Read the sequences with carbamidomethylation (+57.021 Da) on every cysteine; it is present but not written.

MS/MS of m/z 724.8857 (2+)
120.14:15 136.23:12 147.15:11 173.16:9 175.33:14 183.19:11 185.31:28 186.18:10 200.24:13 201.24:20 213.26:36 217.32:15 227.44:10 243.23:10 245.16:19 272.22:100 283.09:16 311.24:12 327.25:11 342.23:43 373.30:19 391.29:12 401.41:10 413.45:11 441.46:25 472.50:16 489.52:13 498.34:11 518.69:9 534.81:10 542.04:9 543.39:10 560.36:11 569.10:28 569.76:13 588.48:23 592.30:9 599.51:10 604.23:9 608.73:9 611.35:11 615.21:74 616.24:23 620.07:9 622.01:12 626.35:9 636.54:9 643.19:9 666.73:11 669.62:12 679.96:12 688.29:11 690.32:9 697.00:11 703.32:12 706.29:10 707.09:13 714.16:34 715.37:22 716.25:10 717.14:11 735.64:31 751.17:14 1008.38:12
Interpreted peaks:
175.33  y(1)
272.22  y(2)
615.21  y(5)
714.16  y(6)
213.26  b(2)
342.23  b(3)
441.46  b(4)
588.48  b(5)
735.64  b(6)
185.31  a(2)
413.45  a(4)
560.36  a(5)
120.14  imm. F
616.24  y(5) 13C
Best candidate: VLEVFFVPMDPR 99%
Modifications: none; Calculated monoisotopic mass: 1447.7534 Da; Bond coverage: 8 of 11; From protein: Ubiquitin carboxyl-terminal hydrolase 11 (Usp11, Q99K46); Species: Mus musculus; Measured neutral mass: 1447.757 Da; Order not shown by the fragments: V1-L2, P8-D10

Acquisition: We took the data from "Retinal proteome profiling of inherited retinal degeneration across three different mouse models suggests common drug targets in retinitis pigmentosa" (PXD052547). Sample: Mus musculus. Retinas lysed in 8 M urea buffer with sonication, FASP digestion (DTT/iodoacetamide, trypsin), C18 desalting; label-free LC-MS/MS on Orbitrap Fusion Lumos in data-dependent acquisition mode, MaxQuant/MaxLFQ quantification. Experimental condition: material: retina; genotype: RhoP23H/WT heterozygous; health: retinitis pigmentosa model (autosomal dominant). Proteins were digested with trypsin. How were the spectra acquired? On Orbitrap Fusion Lumos, using HCD. The fragment scans are low resolution (about ±0.5 m/z).